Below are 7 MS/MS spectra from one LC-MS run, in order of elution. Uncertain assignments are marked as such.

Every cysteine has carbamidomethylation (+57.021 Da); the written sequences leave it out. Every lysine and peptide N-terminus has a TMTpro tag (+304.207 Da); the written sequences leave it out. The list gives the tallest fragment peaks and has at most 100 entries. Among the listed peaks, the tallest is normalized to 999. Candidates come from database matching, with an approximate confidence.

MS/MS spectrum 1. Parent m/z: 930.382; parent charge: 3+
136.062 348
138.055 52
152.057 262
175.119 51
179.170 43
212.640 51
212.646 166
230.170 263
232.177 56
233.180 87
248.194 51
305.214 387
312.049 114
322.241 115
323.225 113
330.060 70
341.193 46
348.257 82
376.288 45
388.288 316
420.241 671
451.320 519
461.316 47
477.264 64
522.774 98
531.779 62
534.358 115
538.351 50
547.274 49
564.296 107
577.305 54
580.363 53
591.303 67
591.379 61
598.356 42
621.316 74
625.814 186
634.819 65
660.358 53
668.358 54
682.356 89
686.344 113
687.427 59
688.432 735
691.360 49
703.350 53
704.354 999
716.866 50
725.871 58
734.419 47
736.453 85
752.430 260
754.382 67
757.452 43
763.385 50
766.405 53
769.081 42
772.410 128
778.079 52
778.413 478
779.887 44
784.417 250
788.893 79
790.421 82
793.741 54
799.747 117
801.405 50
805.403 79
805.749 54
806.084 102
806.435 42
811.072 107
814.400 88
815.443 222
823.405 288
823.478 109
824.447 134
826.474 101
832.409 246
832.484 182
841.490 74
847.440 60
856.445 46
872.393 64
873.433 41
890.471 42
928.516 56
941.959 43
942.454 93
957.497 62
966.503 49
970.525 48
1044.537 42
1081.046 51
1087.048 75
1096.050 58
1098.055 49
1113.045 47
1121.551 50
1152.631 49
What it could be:
* DGSGT[Phospho]PSRHSLS[Phospho]GS[Phospho]S[Phospho]PGM[Oxidation]K	0.85
* DGSGTPS[Phospho]RHSLS[Phospho]GS[Phospho]S[Phospho]PGM[Oxidation]K	0.10
Protein's organism: Mus musculus
Annotated peaks (first sequence):
| m/z | ion |
|---|---|
| 305.214 | intact tag |
| 341.193 | PSR internal |
| 420.241 | b1+ |
| 451.320 | y1+ |
| 477.264 | b2+ |
| 522.774 | b8-H3PO4++ |
| 534.358 | y2-CH4SO+ |
| 564.296 | b3+ |
| 591.303 | b9-H3PO4++ |
| 591.379 | y3-CH4SO+ |
| 598.356 | y2+ |
| 621.316 | b4+ |
| 634.819 | b10-H3PO4++ |
| 688.432 | y4-CH4SO+ |
| 691.360 | b11-H3PO4++ |
| 704.354 | b5-H3PO4+ |
| 734.419 | y4-H2O+ |
| 752.430 | y4+ |
| 801.405 | b6-H3PO4+ |
| 1044.537 | b8-H3PO4+ |

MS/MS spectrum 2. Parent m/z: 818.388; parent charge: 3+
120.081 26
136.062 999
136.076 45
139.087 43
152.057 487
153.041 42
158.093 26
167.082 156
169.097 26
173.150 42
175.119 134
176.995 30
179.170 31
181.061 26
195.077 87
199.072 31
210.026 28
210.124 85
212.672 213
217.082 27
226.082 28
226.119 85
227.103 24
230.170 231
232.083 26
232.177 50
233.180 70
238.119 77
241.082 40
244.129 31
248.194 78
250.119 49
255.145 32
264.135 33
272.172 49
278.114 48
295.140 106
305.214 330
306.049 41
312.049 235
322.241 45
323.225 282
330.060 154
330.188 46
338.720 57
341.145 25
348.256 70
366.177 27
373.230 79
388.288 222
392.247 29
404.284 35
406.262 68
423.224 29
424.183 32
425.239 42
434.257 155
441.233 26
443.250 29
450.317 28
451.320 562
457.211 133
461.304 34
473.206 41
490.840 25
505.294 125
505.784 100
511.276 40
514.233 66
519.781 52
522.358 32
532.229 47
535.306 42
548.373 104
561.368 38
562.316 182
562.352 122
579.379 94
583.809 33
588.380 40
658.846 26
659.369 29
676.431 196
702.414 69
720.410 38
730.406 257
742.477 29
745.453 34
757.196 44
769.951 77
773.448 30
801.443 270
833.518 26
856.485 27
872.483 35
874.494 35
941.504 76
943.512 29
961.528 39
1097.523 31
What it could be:
* EAGPAAAS[Phospho]PQESES[Phospho]PQK as its M+1 isotope	0.95
Protein's organism: Mus musculus
Annotated peaks:
| m/z | ion |
|---|---|
| 226.119 | AGP internal |
| 305.214 | intact tag |
| 338.720 | y3++ |
| 373.230 | y4-H3PO4++ |
| 406.262 | a1+ |
| 434.257 | b1+ |
| 451.320 | y1+ |
| 505.294 | b2+ |
| 561.368 | y2-H2O+ |
| 562.316 | b3+ |
| 562.352 | y2-NH3+ |
| 579.379 | y2+ |
| 659.369 | b4+ |
| 676.431 | y3+ |
| 702.414 | a5+ |
| 730.406 | b5+ |
| 745.453 | y4-H3PO4+ |
| 773.448 | a6+ |
| 801.443 | b6+ |
| 872.483 | b7+ |
| 874.494 | y5-H3PO4+ |
| 941.504 | b8-H3PO4+ |
| 961.528 | y6-H3PO4+ |

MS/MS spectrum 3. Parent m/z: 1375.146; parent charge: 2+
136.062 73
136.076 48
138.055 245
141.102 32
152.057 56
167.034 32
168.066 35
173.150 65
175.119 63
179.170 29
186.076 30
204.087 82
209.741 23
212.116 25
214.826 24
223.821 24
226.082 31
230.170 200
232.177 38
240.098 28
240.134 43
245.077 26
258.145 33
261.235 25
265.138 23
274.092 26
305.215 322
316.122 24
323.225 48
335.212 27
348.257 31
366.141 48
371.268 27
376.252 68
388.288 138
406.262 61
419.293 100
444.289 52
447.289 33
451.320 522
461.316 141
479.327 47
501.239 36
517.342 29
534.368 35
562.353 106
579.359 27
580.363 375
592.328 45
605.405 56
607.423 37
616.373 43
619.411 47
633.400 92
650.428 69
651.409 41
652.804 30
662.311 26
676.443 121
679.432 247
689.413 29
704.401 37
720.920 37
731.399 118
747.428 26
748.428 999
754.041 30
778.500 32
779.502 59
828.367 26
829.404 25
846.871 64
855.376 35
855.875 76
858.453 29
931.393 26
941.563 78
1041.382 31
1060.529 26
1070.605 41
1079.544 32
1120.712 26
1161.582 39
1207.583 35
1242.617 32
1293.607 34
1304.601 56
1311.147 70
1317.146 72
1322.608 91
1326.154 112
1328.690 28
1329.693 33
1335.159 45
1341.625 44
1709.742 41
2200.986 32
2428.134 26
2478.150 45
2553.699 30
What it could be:
* RTADSS[Phospho]SSEDEEEYVVEK as its M+1 isotope	0.30
* RTADSSS[Phospho]SEDEEEYVVEK as its M+1 isotope	0.25
* RTADSSSS[Phospho]EDEEEYVVEK as its M+1 isotope	0.25
* RTADS[Phospho]SSSEDEEEYVVEK as its M+1 isotope	0.20
Protein's organism: Mus musculus
Annotated peaks (first sequence):
| m/z | ion |
|---|---|
| 136.076 | Imm-Y |
| 245.077 | ED internal |
| 305.215 | intact tag |
| 451.320 | y1+ |
| 461.316 | b1+ |
| 534.368 | a2+ |
| 562.353 | y2-H2O+ |
| 580.363 | y2+ |
| 605.405 | a3+ |
| 616.373 | b3-NH3+ |
| 633.400 | b3+ |
| 679.432 | y3+ |
| 731.399 | b4-NH3+ |
| 748.428 | b4+ |
| 778.500 | y4+ |
| 779.502 | y4+ isotope |
| 855.376 | b13-H3PO4++ |
| 855.875 | b13-H3PO4++ isotope |
| 941.563 | y5+ |
| 1070.605 | y6+ |
| 1207.583 | b9-H3PO4+ |
| 1322.608 | b10-H3PO4+ |
| 1328.690 | y8+ |
| 1329.693 | y8+ isotope |
| 1709.742 | b13-H3PO4+ |

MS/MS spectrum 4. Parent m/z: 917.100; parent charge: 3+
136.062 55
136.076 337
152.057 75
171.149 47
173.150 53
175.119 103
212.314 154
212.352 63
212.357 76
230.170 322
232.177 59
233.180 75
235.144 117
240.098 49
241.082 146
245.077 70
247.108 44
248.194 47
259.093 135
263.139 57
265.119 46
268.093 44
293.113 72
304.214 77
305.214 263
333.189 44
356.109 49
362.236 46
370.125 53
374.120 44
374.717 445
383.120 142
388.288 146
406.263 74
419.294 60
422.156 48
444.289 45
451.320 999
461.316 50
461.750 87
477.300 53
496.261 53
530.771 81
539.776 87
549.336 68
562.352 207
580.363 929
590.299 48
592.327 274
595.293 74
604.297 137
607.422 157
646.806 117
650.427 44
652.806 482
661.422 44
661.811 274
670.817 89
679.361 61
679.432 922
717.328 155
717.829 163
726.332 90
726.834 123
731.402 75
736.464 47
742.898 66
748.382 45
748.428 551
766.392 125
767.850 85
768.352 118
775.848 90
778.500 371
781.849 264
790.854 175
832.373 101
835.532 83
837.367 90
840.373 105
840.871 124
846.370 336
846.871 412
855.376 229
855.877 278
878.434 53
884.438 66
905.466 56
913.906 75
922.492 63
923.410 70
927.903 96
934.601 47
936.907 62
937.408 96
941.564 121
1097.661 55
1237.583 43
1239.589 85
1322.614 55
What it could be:
* RTADSSS[Phospho]SEDEEEYVVEK as its M+1 isotope	0.85
* RTADSSSS[Phospho]EDEEEYVVEK as its M+1 isotope	0.15
Protein's organism: Mus musculus
Annotated peaks (first sequence):
| m/z | ion |
|---|---|
| 136.076 | Imm-Y |
| 235.144 | YV-CO internal |
| 241.082 | EE-H2O internal |
| 245.077 | ED internal |
| 259.093 | EE internal |
| 263.139 | YV internal |
| 265.119 | EY-CO internal |
| 293.113 | EY internal |
| 305.214 | intact tag |
| 356.109 | EDE-H2O internal |
| 374.120 | EDE internal |
| 374.717 | b4++ |
| 422.156 | EEY internal |
| 451.320 | y1+ |
| 461.316 | b1+ |
| 461.750 | b6++ |
| 496.261 | b7-H3PO4++ |
| 539.776 | b8-H3PO4++ |
| 562.352 | y2-H2O+ |
| 580.363 | y2+ |
| 604.297 | b9-H3PO4++ |
| 661.422 | y3-H2O+ |
| 661.811 | b10-H3PO4++ |
| 679.432 | y3+ |
| 726.332 | b11-H3PO4++ |
| 726.834 | b11-H3PO4++ isotope |
| 731.402 | b4-NH3+ |
| 748.428 | b4+ |
| 778.500 | y4+ |
| 790.854 | b12-H3PO4++ |
| 855.376 | b13-H3PO4++ |
| 855.877 | b13-H3PO4++ isotope |
| 905.466 | b6-NH3+ |
| 913.906 | y12++ |
| 922.492 | b6+ |
| 936.907 | b14-H3PO4++ |
| 937.408 | b14-H3PO4++ isotope |
| 941.564 | y5+ |
| 1322.614 | b10-H3PO4+ |

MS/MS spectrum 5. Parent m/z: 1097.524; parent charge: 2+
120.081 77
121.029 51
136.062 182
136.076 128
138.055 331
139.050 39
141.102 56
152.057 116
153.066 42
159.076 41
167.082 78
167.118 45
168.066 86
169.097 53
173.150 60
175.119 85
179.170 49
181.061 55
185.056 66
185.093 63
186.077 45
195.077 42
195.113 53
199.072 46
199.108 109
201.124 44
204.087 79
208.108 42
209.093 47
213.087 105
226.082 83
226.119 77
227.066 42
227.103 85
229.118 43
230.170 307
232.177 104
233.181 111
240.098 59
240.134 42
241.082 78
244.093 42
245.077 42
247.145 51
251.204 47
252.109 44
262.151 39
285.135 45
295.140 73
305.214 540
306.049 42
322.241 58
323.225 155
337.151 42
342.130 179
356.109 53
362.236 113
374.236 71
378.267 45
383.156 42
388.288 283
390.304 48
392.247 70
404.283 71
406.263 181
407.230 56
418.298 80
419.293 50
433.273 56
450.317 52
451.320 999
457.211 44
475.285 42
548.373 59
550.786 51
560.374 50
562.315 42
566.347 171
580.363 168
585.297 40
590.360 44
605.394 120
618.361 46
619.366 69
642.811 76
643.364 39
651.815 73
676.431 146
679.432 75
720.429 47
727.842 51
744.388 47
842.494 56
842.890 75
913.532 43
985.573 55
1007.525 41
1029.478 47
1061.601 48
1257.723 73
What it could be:
* TS[Phospho]SEASM[Oxidation]DAAYLDK as its M+1 isotope	0.50
* TSS[Phospho]EASM[Oxidation]DAAYLDK as its M+1 isotope	0.35
* TSSEAS[Phospho]M[Oxidation]DAAYLDK as its M+1 isotope	0.10
Protein's organism: Mus musculus
Annotated peaks (first sequence):
| m/z | ion |
|---|---|
| 136.076 | Imm-Y |
| 305.214 | intact tag |
| 378.267 | a1+ |
| 406.263 | b1+ |
| 451.320 | y1+ |
| 475.285 | b2-H3PO4+ |
| 562.315 | b3-H3PO4+ |
| 566.347 | y2+ |
| 679.432 | y3+ |
| 842.494 | y4+ |
| 913.532 | y5+ |

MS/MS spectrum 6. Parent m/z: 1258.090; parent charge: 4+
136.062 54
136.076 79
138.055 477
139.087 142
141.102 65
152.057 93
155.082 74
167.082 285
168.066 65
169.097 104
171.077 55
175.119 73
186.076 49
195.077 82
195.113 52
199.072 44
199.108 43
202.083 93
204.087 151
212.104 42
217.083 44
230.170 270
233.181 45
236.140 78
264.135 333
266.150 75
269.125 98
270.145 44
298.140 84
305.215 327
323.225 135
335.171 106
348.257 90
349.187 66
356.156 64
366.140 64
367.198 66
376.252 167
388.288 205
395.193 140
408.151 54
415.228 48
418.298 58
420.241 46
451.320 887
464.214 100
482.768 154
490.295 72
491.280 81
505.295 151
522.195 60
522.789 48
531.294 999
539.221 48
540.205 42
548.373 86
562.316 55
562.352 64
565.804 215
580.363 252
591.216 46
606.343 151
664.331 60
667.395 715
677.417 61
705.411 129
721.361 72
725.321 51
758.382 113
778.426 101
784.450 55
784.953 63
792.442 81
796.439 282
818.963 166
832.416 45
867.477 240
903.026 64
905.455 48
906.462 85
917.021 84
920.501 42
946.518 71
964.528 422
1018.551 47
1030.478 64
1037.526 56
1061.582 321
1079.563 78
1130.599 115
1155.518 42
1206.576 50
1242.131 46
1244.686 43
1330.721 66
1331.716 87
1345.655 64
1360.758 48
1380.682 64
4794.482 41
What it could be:
* AETVSQSQKS[Phospho]PVSNYSECDAPGNSNSSVSIS[Phospho]PPAESEK as its M+2 isotope	0.80
* anything else	0.20
Annotated peaks:
| m/z | ion |
|---|---|
| 136.076 | Imm-Y |
| 141.102 | AP-CO internal |
| 155.082 | PG internal |
| 169.097 | AP internal |
| 195.113 | PP internal |
| 199.072 | SE-H2O internal |
| 202.083 | SN internal |
| 217.083 | SE internal |
| 266.150 | PPA internal |
| 269.125 | PGN internal |
| 298.140 | PAE internal |
| 305.215 | intact tag |
| 348.257 | a1+ |
| 356.156 | PGNS internal |
| 376.252 | b1+ |
| 395.193 | PPAE internal |
| 451.320 | y1+ |
| 464.214 | VSNY internal |
| 482.768 | y6++ |
| 505.295 | b2+ |
| 531.294 | y7++ |
| 562.352 | y2-H2O+ |
| 565.804 | y8-H3PO4++ |
| 580.363 | y2+ |
| 606.343 | b3+ |
| 667.395 | y3+ |
| 677.417 | a4+ |
| 705.411 | b4+ |
| 778.426 | y4-H2O+ |
| 784.450 | b9++ |
| 784.953 | b9++ isotope |
| 792.442 | b5+ |
| 796.439 | y4+ |
| 818.963 | b10-H3PO4++ |
| 867.477 | y5+ |
| 917.021 | b12-H3PO4++ |
| 920.501 | b6+ |
| 946.518 | y6-H2O+ |
| 964.528 | y6+ |
| 1061.582 | y7+ |
| 1130.599 | y8-H3PO4+ |
| 1330.721 | y10-H3PO4+ |
| 1331.716 | y10-H3PO4+ isotope |

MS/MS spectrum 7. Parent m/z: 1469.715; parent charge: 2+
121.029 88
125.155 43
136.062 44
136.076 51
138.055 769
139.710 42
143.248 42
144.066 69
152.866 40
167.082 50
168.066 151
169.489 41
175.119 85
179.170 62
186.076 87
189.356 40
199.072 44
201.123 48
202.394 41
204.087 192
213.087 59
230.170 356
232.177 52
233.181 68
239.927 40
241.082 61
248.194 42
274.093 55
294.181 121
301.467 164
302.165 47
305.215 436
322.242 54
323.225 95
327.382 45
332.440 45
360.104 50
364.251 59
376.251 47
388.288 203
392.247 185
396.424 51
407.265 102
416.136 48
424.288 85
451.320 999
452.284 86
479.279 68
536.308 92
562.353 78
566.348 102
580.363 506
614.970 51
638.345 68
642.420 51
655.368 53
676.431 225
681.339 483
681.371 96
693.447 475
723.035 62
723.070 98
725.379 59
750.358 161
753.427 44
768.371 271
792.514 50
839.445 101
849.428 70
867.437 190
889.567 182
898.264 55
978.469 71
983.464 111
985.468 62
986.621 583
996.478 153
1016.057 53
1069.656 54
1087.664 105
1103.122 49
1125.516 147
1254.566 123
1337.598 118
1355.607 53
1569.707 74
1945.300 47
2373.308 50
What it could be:
* SSSDSVEEETVDS[Phospho]DTPPVLEK	0.55
* SSSDSVEEETVDSDT[Phospho]PPVLEK	0.35
Protein's organism: Mus musculus
Annotated peaks (first sequence):
| m/z | ion |
|---|---|
| 201.123 | TV internal |
| 294.181 | PPV internal |
| 305.215 | intact tag |
| 364.251 | a1+ |
| 392.247 | b1+ |
| 407.265 | PPVL internal |
| 451.320 | y1+ |
| 479.279 | b2+ |
| 536.308 | PPVLE internal |
| 562.353 | y2-H2O+ |
| 580.363 | y2+ |
| 681.339 | b4+ |
| 693.447 | y3+ |
| 750.358 | b5-H2O+ |
| 768.371 | b5+ |
| 792.514 | y4+ |
| 839.445 | a6+ |
| 849.428 | b6-H2O+ |
| 867.437 | b6+ |
| 889.567 | y5+ |
| 978.469 | b7-H2O+ |
| 986.621 | y6+ |
| 996.478 | b7+ |
| 1069.656 | y7-H2O+ |
| 1087.664 | y7+ |
| 1125.516 | b8+ |
| 1254.566 | b9+ |
| 1337.598 | b10-H2O+ |
| 1355.607 | b10+ |
| 1569.707 | b12+ |

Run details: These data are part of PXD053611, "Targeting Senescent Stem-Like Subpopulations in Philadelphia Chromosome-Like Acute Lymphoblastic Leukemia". The biological material was derived from Mus musculus. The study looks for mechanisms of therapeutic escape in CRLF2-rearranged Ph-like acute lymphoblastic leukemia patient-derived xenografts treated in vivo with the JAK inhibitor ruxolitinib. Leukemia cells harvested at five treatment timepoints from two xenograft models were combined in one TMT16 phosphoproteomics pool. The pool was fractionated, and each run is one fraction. Conditions of this sample: run type: fraction series; material: leukemia cells from xenograft; health: CRLF2-rearranged Ph-like B-cell acute lymphoblastic leukemia; treatment: ruxolitinib in vivo; extract: TiO2 phosphopeptide enrichment; mixed channels: ruxolitinib 0, 3, 7, 28, 56 days in two xenograft models; fraction: 8. Peptides were produced with trypsin as the protease. Acquired on Q Exactive HF with HCD.